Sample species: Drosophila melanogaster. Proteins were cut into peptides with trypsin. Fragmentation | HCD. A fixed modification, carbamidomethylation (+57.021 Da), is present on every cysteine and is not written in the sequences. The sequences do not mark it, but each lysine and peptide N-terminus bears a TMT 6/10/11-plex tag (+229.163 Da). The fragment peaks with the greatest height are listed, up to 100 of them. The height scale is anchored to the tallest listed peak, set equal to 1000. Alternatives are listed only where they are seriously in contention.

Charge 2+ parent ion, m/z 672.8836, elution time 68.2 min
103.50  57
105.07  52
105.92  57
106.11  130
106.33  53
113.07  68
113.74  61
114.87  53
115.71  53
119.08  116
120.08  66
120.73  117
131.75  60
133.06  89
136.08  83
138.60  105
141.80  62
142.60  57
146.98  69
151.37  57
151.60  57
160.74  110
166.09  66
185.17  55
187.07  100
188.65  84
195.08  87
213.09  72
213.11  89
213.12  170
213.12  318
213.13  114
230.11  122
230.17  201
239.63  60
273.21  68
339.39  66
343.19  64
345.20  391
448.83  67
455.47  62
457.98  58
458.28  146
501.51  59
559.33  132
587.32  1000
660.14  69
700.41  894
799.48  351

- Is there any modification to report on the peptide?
  None.

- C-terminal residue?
  N, that is, asparagine.

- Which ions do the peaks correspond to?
  * 133.06 = y1
* 345.20 = b1
* 458.28 = b2
* 587.32 = b3
* 700.41 = b4
* 799.48 = b5
* 187.07 = y2-NH3
* 559.33 = a3
* 230.11 = internal TQ
* 230.17 = cleaved tag

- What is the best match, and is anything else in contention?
    DIELVITQAN (98%)